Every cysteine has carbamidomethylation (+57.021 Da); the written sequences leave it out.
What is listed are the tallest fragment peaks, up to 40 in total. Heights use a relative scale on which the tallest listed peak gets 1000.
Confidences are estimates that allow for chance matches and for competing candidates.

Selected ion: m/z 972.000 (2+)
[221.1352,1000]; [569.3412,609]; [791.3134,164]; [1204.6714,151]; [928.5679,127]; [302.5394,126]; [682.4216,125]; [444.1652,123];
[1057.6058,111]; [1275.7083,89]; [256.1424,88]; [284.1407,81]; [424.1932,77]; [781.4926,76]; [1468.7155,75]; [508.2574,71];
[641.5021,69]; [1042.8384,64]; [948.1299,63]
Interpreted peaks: {"y5": 569.3412, "y6": 682.4216, "y7": 781.4926, "y8": 928.5679, "y9": 1057.6058, "y10": 1204.6714, "y11": 1275.7083, "b4": 508.2574, "int(PW-CO)": 256.1424, "int(PW)": 284.1407, "int(PWCAFE)": 791.3134}
Likeliest peptide: (-17.03)-QIPWCAFEFVIPLSPR - 0.99
Modifications: cyclisation to pyroglutamate on the N-terminus | Monoisotopic mass: 1941.9811 Da | Backbone bonds with an ion: 8 of 15 | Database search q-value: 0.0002

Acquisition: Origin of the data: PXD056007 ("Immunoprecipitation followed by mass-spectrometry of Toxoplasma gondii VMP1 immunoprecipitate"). This sample is of Toxoplasma gondii RH origin. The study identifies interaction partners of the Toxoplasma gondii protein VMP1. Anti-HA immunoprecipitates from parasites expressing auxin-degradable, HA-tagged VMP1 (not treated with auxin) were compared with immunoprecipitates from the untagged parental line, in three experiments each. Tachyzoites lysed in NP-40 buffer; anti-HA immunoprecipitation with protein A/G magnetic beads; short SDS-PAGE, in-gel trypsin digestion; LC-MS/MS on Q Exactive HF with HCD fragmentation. Sample conditions: strain: RH TIR1; material: tachyzoites grown in human foreskin fibroblasts; genotype: VMP1 auxin-inducible degron, HA-tagged; treatment: no auxin (IAA); time: 48 h post-infection; extract: anti-HA immunoprecipitate. Cleavage enzyme: trypsin. The peptide ions were fragmented by HCD; the mass spectrometer was Q Exactive HF.